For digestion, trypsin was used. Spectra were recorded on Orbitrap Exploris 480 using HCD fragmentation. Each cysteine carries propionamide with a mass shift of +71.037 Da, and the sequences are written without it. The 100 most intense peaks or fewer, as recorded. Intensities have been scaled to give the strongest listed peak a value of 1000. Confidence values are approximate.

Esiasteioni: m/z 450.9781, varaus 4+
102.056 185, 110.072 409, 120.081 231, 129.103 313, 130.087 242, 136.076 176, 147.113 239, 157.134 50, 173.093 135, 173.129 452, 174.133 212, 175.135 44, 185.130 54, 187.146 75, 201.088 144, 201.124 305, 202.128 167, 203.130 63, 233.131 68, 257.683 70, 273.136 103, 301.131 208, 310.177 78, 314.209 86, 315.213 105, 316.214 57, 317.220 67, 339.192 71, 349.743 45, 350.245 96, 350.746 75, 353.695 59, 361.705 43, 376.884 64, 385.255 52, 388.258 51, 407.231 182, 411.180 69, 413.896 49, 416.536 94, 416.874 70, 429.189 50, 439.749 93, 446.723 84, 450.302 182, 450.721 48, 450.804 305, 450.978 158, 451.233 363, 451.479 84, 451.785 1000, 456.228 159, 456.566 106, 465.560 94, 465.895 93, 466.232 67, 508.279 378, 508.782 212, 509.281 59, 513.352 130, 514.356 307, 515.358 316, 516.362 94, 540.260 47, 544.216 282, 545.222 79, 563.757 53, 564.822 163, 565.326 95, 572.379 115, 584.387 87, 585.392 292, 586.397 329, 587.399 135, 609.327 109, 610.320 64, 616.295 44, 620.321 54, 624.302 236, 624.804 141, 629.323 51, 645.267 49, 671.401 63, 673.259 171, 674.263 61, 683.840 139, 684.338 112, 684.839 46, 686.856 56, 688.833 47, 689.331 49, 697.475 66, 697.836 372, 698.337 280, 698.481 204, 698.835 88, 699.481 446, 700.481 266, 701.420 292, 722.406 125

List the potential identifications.
HYQDELHRPAFPYK
Certainty: confident

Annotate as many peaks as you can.
| m/z | ion |
|---|---|
| 102.056 | E immonium |
| 110.072 | H immonium |
| 120.081 | F immonium |
| 129.103 | y1-H2O |
| 130.087 | y1-NH3 |
| 136.076 | Y immonium |
| 147.113 | y1 |
| 273.136 | a2 |
| 301.131 | b2 |
| 310.177 | y2 |
| 339.192 | y8³⁺ |
| 376.884 | y9³⁺ |
| 407.231 | y3 |
| 411.180 | b3-H2O |
| 416.536 | b10³⁺ |
| 416.874 | b10³⁺ isotope |
| 429.189 | b3 |
| 439.749 | y7²⁺ |
| 446.723 | parent-NH3⁴⁺ |
| 450.978 | parent⁴⁺ |
| 465.560 | b11³⁺ |
| 465.895 | b11³⁺ isotope |
| 466.232 | b11³⁺ 2nd isotope |
| 508.279 | y8²⁺ |
| 508.782 | y8²⁺ isotope |
| 509.281 | y8²⁺ 2nd isotope |
| 540.260 | b8²⁺ |
| 544.216 | b4 |
| 545.222 | b4 isotope |
| 564.822 | y9²⁺ |
| 565.326 | y9²⁺ isotope |
| 624.302 | b10²⁺ |
| 624.804 | b10²⁺ isotope |
| 645.267 | a5 |
| 673.259 | b5 |
| 674.263 | b5 isotope |
| 686.856 | y11²⁺ |
| 688.833 | b11-H2O²⁺ |
| 689.331 | b11-H2O²⁺ isotope |
| 697.836 | b11²⁺ |
| 698.337 | b11²⁺ isotope |
| 698.835 | b11²⁺ 2nd isotope |